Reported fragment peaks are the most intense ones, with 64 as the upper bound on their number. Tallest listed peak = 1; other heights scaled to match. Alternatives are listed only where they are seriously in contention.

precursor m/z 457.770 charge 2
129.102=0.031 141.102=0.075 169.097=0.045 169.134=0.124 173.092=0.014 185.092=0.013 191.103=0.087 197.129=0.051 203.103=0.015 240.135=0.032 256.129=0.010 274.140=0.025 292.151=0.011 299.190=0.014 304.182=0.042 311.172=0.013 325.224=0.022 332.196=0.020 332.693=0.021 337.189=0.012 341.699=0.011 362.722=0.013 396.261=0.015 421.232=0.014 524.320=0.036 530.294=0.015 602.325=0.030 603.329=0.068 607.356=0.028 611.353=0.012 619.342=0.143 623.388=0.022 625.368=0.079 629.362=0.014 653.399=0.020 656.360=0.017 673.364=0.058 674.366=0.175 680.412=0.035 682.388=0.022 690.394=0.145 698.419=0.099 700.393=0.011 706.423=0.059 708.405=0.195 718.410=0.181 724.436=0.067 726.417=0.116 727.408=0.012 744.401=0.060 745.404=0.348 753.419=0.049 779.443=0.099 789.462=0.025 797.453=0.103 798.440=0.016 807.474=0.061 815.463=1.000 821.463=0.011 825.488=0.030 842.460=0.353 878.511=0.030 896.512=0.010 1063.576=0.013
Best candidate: VPVKAQTTA
Assignment confidence: 99%
Elemental formula: C40H71N11O13; Calculated mass: 913.5233 Da; Bonds covered: 6 of 8; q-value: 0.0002; From protein: Nuclear factor related to kappa-B-binding protein (NFRKB, Q6P4R8); Protein positions: 856-864; Species: Homo sapiens; Observed mass: 913.525 Da
Ions assigned:
129.102=0.031 [?] 141.102=0.075 [?] 169.097=0.045 [?] 169.134=0.124 [a(2)] 173.092=0.014 [y(2)-H2O] 185.092=0.013 [TT-H2O internal] 191.103=0.087 [y(2)] 197.129=0.051 [b(2)] 203.103=0.015 [TT internal] 240.135=0.032 [?] 256.129=0.010 [?] 274.140=0.025 [y(3)-H2O] 292.151=0.011 [y(3)] 299.190=0.014 [?] 304.182=0.042 [?] 311.172=0.013 [?] 325.224=0.022 [PVK internal] 332.196=0.020 [?] 332.693=0.021 [?] 337.189=0.012 [?] 341.699=0.011 [?] 362.722=0.013 [b(7)^2] 396.261=0.015 [PVKA internal] 421.232=0.014 [?] 524.320=0.036 [PVKAQ internal] 530.294=0.015 [?] 602.325=0.030 [?] 603.329=0.068 [?] 607.356=0.028 [?] 611.353=0.012 [?] 619.342=0.143 [y(6)] 623.388=0.022 [b(6)] 625.368=0.079 [PVKAQT internal] 629.362=0.014 [?] 653.399=0.020 [?] 656.360=0.017 [?] 673.364=0.058 [?] 674.366=0.175 [?] 680.412=0.035 [?] 682.388=0.022 [?] 690.394=0.145 [?] 698.419=0.099 [?] 700.393=0.011 [y(7)-H2O] 706.423=0.059 [b(7)-H2O] 708.405=0.195 [?] 718.410=0.181 [y(7)] 724.436=0.067 [b(7)] 726.417=0.116 [?] 727.408=0.012 [?] 744.401=0.060 [?] 745.404=0.348 [?] 753.419=0.049 [?] 779.443=0.099 [?] 789.462=0.025 [?] 797.453=0.103 [y(8)-H2O] 798.440=0.016 [y(8)-NH3] 807.474=0.061 [b(8)-H2O] 815.463=1.000 [y(8)] 821.463=0.011 [?] 825.488=0.030 [b(8)] 842.460=0.353 [?] 878.511=0.030 [?] 896.512=0.010 [?] 1063.576=0.013 [?]

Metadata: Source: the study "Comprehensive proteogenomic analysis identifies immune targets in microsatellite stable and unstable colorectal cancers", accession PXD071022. The specimen is from Homo sapiens. Protease digestion: not performed. Source instrument: Orbitrap Ascend.